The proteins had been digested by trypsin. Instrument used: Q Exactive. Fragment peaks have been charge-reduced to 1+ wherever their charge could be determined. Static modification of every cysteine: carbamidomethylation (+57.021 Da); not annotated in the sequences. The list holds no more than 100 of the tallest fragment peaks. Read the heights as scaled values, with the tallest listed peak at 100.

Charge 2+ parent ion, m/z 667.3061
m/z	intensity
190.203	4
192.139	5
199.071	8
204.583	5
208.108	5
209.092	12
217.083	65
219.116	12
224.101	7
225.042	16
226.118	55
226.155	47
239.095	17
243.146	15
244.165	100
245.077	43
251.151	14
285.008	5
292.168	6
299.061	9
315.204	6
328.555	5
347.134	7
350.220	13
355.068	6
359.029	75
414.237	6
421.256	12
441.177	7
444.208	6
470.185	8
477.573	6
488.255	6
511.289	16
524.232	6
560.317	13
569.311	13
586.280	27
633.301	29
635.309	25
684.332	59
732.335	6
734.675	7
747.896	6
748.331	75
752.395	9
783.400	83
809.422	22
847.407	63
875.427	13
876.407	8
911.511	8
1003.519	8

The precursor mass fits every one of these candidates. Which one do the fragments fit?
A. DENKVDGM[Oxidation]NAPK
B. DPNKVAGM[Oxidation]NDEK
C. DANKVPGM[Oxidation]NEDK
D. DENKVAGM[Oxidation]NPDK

Which one? A, DENKVDGM[Oxidation]NAPK. Matched b and y fragment ions: 8 for A, 0 for B, 0 for C and 5 for D.

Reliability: 99%
Peak assignments:
a2: 217.083
y2-H2O: 226.155
y2: 244.165
b2: 245.077
y3: 315.204
b4-NH3: 470.185
y9 2+: 488.255
b5: 586.280
y6: 633.301
parent-CH4SO 2+: 635.309
y7-CH4SO: 684.332
y7: 748.331
y8-CH4SO: 783.400
y8: 847.407